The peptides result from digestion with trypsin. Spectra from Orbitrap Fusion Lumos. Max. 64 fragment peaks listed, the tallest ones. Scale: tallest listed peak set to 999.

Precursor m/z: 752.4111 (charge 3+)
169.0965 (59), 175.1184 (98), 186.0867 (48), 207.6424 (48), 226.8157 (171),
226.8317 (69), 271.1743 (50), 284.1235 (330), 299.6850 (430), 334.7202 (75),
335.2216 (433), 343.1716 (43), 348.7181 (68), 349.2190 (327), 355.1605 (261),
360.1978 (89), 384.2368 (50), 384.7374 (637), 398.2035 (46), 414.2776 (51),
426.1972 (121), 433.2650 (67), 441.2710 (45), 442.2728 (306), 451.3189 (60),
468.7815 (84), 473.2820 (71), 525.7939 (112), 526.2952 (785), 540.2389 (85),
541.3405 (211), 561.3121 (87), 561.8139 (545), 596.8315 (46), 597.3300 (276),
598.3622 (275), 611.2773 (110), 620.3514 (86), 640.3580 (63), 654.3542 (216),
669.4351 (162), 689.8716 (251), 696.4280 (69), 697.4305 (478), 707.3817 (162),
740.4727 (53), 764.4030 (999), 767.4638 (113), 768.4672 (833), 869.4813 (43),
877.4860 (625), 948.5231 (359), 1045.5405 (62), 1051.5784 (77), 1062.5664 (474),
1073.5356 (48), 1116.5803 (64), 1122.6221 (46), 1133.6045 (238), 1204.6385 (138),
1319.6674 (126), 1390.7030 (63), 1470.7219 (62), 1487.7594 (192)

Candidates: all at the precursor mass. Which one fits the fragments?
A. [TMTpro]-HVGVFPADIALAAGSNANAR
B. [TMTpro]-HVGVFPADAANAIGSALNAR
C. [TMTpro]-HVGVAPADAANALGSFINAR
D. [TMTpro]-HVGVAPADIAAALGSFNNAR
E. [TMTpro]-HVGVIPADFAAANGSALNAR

C, sequence [TMTpro]-HVGVAPADAANALGSFINAR. Matched ions (b and y): 10 for A, 11 for B, 32 for C, 20 for D and 11 for E.

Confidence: 0.99
Fragment assignments: {"internal AP": 169.0965, "y1": 175.1184, "internal AN": 186.0867, "b2++": 271.1743, "internal PAD": 284.1235, "b3++": 299.6850, "y3-NH3": 343.1716, "b4++": 349.2190, "internal APAD": 355.1605, "y3": 360.1978, "b5++": 384.7374, "a1": 414.2776, "internal PADAA": 426.1972, "b6++": 433.2650, "b1": 442.2728, "b7++": 468.7815, "y4": 473.2820, "b8++": 526.2952, "internal PADAAN": 540.2389, "b2": 541.3405, "b9++": 561.8139, "b10++": 597.3300, "b3": 598.3622, "y5": 620.3514, "b11++": 654.3542, "a4": 669.4351, "b12++": 689.8716, "b4": 697.4305, "y6": 707.3817, "a5": 740.4727, "y7": 764.4030, "b5": 768.4672, "y8": 877.4860, "y9": 948.5231, "y10-NH3": 1045.5405, "b8": 1051.5784, "y10": 1062.5664, "y11-NH3": 1116.5803, "b9": 1122.6221, "y11": 1133.6045, "y12": 1204.6385, "y13": 1319.6674, "y14": 1390.7030, "y15-NH3": 1470.7219, "y15": 1487.7594}